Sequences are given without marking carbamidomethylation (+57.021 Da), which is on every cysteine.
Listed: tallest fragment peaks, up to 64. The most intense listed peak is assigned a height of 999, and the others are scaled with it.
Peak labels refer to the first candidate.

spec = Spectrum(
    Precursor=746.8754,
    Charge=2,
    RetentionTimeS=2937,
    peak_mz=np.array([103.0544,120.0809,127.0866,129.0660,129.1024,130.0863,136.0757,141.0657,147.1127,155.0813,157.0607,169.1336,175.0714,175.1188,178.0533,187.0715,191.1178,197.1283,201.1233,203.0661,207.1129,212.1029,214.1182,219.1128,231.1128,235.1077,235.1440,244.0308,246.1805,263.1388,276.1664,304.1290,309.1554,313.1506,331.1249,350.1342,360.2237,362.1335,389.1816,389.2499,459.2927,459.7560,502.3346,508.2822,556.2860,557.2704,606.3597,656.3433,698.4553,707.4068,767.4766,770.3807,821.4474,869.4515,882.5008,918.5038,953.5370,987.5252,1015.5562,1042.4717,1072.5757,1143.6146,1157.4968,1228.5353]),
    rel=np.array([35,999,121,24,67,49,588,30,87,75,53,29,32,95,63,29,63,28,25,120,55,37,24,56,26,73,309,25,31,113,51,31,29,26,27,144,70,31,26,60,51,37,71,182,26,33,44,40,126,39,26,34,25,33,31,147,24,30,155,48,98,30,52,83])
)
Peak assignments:
y1 147.1127
y2 246.1805
y3 360.2237
y4 459.2927
y5 606.3597
y6 707.4068
y7 821.4474
y8 918.5038
y8^2 459.7560
y9 1015.5562
y9^2 508.2822
y10 1072.5757
y11 1143.6146
b2 203.0661
b3 350.1342
y1-H2O 129.1024
y1-NH3 130.0863
a2 175.0714
internal-GP-CO 127.0866
internal-AG 129.0660
internal-GP 155.0813
internal-FA-CO 191.1178
internal-PN 212.1029
internal-VN 214.1182
internal-FA 219.1128
internal-PPN 309.1554
internal-PNT 313.1506
internal-PPNTF 557.2704
internal-PPNTFV 656.3433
F immonium 120.0809
Leading candidate: SDFAGPPNTFVNVK
Confidence: 0.99
Runners-up: nothing close
Modified residues: none | Formula: C68H101N17O21 | Precursor error: +0.3 ppm | Share of listed intensity explained: 55% | Precursor neutral mass: 1491.736 Da | Termini: one end was not made by the enzyme

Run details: Organism of origin: Synechococcus elongatus PCC 7942 = FACHB-805. Recorded for this sample: strain: PCC 7942; material: isolated thylakoid membranes; genotype: wild type; medium: BG11; treatment: growth light (40 µmol photons m-2 s-1); time: 14 days. Peptides were generated by digestion with trypsin. Data acquired on Q Exactive.